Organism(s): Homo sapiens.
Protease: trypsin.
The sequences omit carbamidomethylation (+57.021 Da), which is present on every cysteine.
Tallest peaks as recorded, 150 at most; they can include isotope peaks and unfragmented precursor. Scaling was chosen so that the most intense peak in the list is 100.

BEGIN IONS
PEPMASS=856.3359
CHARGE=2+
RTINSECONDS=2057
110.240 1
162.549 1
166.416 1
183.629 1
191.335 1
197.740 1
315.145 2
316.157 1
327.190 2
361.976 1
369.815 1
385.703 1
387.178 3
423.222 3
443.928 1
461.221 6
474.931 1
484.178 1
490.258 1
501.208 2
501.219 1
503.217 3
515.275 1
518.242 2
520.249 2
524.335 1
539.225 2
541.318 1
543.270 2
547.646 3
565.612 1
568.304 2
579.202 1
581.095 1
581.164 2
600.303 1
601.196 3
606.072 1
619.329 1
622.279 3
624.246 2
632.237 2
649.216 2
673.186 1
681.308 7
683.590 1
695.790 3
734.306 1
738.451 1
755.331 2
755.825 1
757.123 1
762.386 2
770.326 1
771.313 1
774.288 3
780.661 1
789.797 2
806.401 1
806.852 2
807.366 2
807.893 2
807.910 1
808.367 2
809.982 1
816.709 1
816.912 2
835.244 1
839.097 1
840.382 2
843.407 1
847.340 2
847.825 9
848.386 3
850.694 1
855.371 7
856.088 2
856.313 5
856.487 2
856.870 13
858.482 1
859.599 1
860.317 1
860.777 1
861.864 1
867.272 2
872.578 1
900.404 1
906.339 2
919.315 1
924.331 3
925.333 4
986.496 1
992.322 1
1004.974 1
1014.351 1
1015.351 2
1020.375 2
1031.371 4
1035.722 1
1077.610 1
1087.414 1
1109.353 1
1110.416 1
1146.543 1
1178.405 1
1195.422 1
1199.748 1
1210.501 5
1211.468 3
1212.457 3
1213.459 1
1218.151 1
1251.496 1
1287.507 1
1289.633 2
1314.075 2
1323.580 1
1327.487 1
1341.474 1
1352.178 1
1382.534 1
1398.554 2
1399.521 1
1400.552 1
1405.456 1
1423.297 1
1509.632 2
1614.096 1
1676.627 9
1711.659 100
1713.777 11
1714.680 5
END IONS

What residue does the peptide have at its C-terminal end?
Lysine [K].

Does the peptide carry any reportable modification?
Yes, it has phosphorylation on Y7.

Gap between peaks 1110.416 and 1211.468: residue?
Difference 101.052, in line with threonine (T) (residue mass 101.048).

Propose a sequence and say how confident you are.
WQGETWY[Phospho]YGPCGK (very strong, 99%)

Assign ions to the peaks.
* 461.221 = y4
* 518.242 = y5
* 681.308 = y6
* 924.331 = y7
* 1110.416 = y8
* 1211.468 = y9
* 315.145 = b2
* 501.208 = b4
* 1031.371 = b7
* 501.219 = y5-NH3
* 484.178 = b4-NH3
* 770.326 = b6-H2O
* 771.313 = b6-NH3
* 1014.351 = b7-NH3
* 847.340 = p-H2O(2+)
* 847.825 = p-NH3(2+)
* 1711.659 = p
* 925.333 = y7 iso1

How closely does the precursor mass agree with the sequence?
The error is +2.0 ppm, given a calculated m/z of 856.3342.

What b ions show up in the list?
b2, b4 and b7.

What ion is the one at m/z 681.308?
The signal at m/z 681.308 is annotated y6: the last 6 residues (YGPCGK), charge 1+.